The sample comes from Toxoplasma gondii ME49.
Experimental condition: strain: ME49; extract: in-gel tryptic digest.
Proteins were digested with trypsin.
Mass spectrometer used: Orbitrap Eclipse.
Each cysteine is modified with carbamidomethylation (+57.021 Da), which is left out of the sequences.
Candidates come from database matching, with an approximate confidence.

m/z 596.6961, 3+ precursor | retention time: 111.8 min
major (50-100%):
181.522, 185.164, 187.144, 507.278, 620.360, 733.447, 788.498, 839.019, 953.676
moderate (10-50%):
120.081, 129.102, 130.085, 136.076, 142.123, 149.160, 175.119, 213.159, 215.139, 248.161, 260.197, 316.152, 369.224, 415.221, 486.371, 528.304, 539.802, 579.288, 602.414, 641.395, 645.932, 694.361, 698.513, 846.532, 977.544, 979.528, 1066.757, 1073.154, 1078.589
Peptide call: IVISDLVTTLLLGTTTK [99%]
PTMs: none
Chemical formula: C81H146N18O26
Calculated mass: 1787.0656 Da
Precursor mass error: +0.5 ppm
Protein match: K Homology domain-containing protein (TGME49_241170, S8FAG1)
Taxon: Toxoplasma gondii
Measured neutral mass: 1787.066 Da
Matched peaks: y1-H2O at 129.102, y1-NH3 at 130.085, a2 at 185.164, b2 at 213.159, y2 at 248.161, int(ISD) at 316.152, int(VISD) at 415.221, y5 at 507.278, b5 at 528.304, y6 at 620.360, y7 at 733.447, y8 at 846.532